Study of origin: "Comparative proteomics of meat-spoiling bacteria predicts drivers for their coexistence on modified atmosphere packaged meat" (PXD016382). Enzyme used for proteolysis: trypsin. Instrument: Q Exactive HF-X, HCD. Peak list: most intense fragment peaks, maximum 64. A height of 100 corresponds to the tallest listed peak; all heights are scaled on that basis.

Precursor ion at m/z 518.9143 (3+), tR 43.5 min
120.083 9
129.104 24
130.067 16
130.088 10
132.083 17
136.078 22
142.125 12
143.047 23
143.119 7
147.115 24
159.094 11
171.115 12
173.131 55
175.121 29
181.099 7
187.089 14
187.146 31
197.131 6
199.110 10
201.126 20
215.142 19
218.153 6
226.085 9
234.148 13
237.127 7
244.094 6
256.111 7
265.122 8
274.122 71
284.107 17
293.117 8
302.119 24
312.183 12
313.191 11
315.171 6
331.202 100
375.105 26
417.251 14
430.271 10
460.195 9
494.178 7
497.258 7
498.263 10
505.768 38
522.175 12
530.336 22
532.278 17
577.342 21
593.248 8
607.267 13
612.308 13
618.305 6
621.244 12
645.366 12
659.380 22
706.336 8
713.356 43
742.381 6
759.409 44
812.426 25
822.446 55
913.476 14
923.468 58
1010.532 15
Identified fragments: 175.121 = y1 +R, 312.183 = y2 +H, 498.263 = y3 +W, 612.308 = y4 +N, 713.356 = y5 +T, 812.426 = y6 +V, 913.476 = y7 +T, 1010.532 = y8 +P, 505.768 = y8 2+, 302.119 = b2 +DW, 497.258 = y8-NH3 2+, 618.305 = y10-H2O 2+, 284.107 = b2-H2O, 274.122 = a2, 315.171 = int. VTN, 159.094 = Imm-W
Assignment: DWENPTVTNWHR (near certain, 99%)
Modified residues: none; Elemental formula: C69H95N21O21; Observed mass: 1553.721 Da
Looks chimeric with: ITYEIIER, charge 2, m/z 518.79; its peaks: 215.142 = b2, 417.251 = y3, 530.336 = y4, 659.380 = y5, 822.446 = y6